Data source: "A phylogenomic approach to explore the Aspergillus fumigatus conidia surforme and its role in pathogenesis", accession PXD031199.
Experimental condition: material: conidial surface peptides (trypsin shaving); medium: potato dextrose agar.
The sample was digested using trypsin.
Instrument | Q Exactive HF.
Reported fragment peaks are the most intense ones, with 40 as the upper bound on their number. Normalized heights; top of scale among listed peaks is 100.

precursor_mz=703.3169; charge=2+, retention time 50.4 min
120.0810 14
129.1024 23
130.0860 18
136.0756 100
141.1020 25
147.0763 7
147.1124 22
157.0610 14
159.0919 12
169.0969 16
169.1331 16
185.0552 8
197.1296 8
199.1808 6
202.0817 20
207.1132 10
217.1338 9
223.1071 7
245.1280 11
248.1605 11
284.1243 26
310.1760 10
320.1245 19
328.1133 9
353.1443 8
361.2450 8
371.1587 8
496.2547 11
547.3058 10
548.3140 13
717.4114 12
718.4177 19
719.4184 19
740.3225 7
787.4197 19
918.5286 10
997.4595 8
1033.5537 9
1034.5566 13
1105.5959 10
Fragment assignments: 129.1024 (y1-18); 130.0860 (y1-17); 136.0756 (immonium Y); 147.0763 (a2); 147.1124 (y1); 157.0610 (b2-18); 159.0919 (immonium W); 310.1760 (y2); 320.1245 (b3-18); 496.2547 (y3); 740.3225 (y5); 997.4595 (y8)
Candidate peptides:
- SSYASAVEDWYK, probability 0.90
Molecular formula: C64H88N14O22
Calculated monoisotopic mass: 1404.6198 Da
Mass error: -0.4 ppm
Matched intensity: 41%
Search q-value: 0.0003
Observed mass: 1404.619 Da
Termini: one end was not made by the enzyme
Residues whose order the peaks leave open: S1-A4, S5-V7, E8-D9